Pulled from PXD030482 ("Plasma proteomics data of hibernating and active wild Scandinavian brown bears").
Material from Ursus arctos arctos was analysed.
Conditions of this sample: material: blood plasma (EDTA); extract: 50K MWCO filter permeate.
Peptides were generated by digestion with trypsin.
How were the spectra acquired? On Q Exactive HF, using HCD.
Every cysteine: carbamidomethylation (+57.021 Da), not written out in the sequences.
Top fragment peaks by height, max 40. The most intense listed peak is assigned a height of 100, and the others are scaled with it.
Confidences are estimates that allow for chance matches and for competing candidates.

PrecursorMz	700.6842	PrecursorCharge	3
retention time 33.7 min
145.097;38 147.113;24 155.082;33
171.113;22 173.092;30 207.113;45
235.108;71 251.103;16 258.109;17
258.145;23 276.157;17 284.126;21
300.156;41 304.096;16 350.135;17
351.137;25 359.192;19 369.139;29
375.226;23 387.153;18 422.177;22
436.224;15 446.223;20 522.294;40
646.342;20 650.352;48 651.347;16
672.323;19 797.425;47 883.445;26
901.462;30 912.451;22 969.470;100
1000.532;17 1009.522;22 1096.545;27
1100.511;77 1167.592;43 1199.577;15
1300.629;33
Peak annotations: no ion series assigned
Match: unidentified
Observed mass: 2099.031 Da